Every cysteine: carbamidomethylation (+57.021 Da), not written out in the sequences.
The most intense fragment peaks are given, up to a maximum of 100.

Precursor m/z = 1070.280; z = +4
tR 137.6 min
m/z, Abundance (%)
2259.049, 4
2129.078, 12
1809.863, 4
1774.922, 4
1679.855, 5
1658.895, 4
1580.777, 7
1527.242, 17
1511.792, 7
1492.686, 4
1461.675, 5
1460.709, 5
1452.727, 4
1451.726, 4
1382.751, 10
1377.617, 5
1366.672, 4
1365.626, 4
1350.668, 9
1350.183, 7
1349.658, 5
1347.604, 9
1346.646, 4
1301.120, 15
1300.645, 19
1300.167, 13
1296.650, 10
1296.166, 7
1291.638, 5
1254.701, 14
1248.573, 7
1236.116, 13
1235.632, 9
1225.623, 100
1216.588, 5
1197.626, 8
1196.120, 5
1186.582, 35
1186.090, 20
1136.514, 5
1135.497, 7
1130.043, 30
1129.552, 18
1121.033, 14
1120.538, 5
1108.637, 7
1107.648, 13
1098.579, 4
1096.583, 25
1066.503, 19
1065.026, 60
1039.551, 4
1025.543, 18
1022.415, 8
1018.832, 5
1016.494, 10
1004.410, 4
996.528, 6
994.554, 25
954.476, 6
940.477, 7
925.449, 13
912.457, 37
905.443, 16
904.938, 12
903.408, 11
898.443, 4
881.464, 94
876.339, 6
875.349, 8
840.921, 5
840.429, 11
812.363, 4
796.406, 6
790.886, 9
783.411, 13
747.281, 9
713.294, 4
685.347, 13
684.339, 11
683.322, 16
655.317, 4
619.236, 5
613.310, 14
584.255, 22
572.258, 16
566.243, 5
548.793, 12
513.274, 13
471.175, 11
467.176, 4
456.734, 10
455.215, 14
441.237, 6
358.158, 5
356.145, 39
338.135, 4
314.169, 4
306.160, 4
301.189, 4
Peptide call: MRPLDAVELAEPEEVEVLEPEEDFEQFLLPVIHEMR, 0.99
Mods: none | Calculated mass: 4277.0912 Da | Matched intensity: 71% | Backbone bonds with an ion: 25 of 35 | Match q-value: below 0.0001 | Neutral mass: 4277.091 Da | Order not shown by the fragments: M1-D5, P12-E13, E21-D23, P30-V31, H33-E34, M35-R36
Assignments:
306.160,y2
314.169,ELA internal
338.135,EPE-H2O internal
356.145,EPE internal
358.158,EEV internal
441.237,y7²⁺
455.215,PEEV internal
456.734,b8²⁺
471.175,PEED internal
513.274,b9²⁺
548.793,b10²⁺
572.258,y4
584.255,PEEVE internal
613.310,b5
683.322,PEEVEV internal
684.339,b6
685.347,y5
747.281,PEEDFE internal
783.411,b7
790.886,b14²⁺
840.429,b15²⁺
881.464,y7
904.938,b16²⁺
905.443,b16²⁺ iso1
912.457,b8
954.476,b17²⁺
994.554,y8
1016.494,y16²⁺
1025.543,b9
1065.026,y17²⁺
1096.583,b10
1107.648,y9
1120.538,y18-H2O²⁺
1121.033,y18-NH3²⁺
1129.552,y18²⁺
1186.090,y19²⁺
1186.582,y19²⁺ iso1
1197.626,a11
1225.623,b11
1235.632,y20²⁺
1254.701,y10
1291.638,y21-NH3²⁺
1349.658,y22²⁺
1382.751,y11
1451.726,b13
1452.727,b13 iso1
1511.792,y12
1527.242,y25²⁺
1580.777,b14
1658.895,y13
1679.855,b15
2129.078,y17

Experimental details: Sample source (organism): Cricetulus griseus. Conditions of this sample: strain: CHO-K1 (monoclonal antibody producing); material: cells; medium: SFM-II; treatment: 37 °C (no shift). Digestion of the proteins employed trypsin. The spectra come from Orbitrap Eclipse, and fragmentation was by HCD.